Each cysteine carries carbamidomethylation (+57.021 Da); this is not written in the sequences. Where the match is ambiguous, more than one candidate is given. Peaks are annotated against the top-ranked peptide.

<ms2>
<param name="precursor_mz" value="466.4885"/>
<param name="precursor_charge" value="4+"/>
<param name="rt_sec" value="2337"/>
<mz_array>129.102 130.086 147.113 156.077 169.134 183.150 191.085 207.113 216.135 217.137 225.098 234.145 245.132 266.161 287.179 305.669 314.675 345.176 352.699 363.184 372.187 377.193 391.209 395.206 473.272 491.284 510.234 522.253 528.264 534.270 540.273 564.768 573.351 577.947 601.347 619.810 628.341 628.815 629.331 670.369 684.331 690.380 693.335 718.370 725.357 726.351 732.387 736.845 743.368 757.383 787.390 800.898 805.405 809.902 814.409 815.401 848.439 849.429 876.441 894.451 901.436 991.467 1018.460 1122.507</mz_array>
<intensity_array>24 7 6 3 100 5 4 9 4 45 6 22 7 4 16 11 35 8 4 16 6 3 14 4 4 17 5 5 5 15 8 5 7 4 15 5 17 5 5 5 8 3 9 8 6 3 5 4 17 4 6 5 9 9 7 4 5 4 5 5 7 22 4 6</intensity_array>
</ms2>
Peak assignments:
129.102	y1-H2O
130.086	y1-NH3
147.113	y1
207.113	y3 2+
217.137	a2
245.132	b2
266.161	y2-H2O
395.206	y3-H2O
540.273	y13 3+
732.387	b6
757.383	y12-H2O 2+
800.898	y13-H2O 2+
809.902	y13 2+
1018.460	y8
Sequences that fit:
1. LMSFRPIKM[Dioxidation]DAQEHK	0.40

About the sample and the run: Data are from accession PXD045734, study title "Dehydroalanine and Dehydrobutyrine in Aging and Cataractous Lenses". The sample analysed here came from Homo sapiens. The digest was prepared with trypsin. Fragment spectra were generated by HCD and measured on Q Exactive.